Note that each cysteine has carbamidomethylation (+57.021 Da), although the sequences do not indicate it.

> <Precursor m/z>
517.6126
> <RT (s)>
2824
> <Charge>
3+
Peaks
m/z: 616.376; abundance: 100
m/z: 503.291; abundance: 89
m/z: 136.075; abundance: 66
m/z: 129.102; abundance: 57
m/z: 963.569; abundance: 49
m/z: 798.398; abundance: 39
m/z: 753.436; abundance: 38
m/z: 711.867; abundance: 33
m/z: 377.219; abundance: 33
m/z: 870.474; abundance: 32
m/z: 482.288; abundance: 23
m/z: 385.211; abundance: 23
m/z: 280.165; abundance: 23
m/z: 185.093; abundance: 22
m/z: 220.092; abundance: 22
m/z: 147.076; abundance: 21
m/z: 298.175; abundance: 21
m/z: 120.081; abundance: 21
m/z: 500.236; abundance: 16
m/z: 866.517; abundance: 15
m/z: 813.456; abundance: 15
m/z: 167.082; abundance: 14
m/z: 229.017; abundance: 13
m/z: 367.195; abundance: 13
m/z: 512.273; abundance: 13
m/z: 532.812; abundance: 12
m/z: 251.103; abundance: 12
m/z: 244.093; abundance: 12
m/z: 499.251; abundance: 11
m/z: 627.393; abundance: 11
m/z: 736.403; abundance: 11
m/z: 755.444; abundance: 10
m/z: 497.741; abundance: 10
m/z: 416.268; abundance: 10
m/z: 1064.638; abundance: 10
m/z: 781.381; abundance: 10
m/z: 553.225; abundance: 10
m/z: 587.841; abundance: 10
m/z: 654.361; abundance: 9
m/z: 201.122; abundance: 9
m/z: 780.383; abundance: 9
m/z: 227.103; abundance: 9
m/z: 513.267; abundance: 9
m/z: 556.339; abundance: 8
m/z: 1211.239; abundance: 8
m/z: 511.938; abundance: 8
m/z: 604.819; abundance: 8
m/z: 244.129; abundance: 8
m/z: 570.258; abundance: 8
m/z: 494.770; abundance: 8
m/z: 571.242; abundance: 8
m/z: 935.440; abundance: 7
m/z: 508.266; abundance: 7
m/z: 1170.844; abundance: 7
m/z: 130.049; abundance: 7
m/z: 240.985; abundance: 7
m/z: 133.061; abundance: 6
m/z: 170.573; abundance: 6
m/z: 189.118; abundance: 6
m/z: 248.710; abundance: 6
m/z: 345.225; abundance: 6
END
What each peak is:
345.225,y(3)
503.291,y(5)
616.376,y(6)
753.436,y(7)
377.219,y(7) 2+
866.517,y(8)
963.569,y(9)
482.288,y(9) 2+
532.812,y(10) 2+
654.361,y(12) 2+
711.867,y(13) 2+
244.129,b(2)
798.398,b(7)
736.403,y(7)-NH3
587.841,y(11)-H2O 2+
227.103,b(2)-NH3
570.258,b(5)-H2O
571.242,b(5)-NH3
780.383,b(7)-H2O
781.381,b(7)-NH3
511.938,prec-NH3 3+
201.122,internal IS
244.093,internal DQ
512.273,prec-NH3 3+ 13C
Putative IDs:
1. KDDQTPLHISARLG (confidence 99%)
Mods: none; Molecular formula: C66H111N21O22; Backbone bonds with an ion: 9 of 13; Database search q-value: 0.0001; Source protein: Ankyrin-3 (ANK3, Q12955); Protein positions: 497-510; Residues whose order the peaks leave open: D3-Q4, S10-A11, R12-G14

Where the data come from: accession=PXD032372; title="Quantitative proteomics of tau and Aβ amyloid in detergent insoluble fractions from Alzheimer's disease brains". The sample was taken from Homo sapiens. Sample conditions: material: frontal cortex; clinical group: Alzheimer's disease. Digestion was done with Lys-N. MS/MS on Orbitrap Eclipse, fragmentation by HCD.